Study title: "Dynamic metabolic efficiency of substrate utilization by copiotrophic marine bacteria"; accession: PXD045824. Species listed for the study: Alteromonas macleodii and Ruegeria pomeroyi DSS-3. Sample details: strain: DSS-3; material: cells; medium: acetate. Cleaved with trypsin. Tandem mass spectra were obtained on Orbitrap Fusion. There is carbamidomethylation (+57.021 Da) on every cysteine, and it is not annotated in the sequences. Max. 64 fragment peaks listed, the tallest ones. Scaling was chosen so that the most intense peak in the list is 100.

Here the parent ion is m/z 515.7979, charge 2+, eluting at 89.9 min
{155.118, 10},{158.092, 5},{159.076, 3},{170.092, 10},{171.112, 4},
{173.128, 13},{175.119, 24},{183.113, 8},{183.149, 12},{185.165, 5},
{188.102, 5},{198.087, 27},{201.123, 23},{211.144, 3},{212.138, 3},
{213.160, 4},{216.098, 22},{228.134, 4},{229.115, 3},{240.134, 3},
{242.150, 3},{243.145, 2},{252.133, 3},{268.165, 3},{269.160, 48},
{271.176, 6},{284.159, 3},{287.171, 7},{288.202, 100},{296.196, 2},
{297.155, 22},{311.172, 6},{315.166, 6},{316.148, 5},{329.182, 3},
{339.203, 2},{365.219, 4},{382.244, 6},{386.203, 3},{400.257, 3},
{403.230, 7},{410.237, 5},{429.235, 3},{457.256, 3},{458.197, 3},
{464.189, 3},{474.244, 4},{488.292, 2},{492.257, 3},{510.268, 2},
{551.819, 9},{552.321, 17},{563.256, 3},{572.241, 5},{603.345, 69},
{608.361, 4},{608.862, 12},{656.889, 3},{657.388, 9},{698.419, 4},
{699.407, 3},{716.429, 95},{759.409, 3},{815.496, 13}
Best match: GGTVLSLDLR (99%)
Modified residues: none
Chemical formula: C44H79N13O15
Matched intensity: 68%
From protein: O-succinylhomoserine sulfhydrylase (metZ, Q5LTR2)
Location: 307-316
Taxon: Ruegeria pomeroyi
Neutral mass: 1029.581 Da
Stretches of unproven order: G1-T3, S6-L7
Fragment matches: 288.20 [y2]; 716.43 [y6]; 603.35 [y5]; 198.09 [b3-H2O]; 175.12 [y1]; 201.12 [int. TV]; 216.10 [b3]; 297.16 [b4-H2O]; 815.50 [y7]; 173.13 [int. TV-CO]; 183.11 [int. TV-H2O]; 403.23 [y3]; 287.17 [a4]; 315.17 [b4]; 271.18 [y2-NH3]; 185.17 [int. VL-CO]; 410.24 [b5-H2O]; 158.09 [y1-NH3]; 316.15 [int. SLD]; 188.10 [a3]; 698.42 [y6-H2O]; 213.16 [int. VL]; 699.41 [y6-NH3]; 429.24 [int. LSLD]; 159.08 [int. GT]; 386.20 [y3-NH3]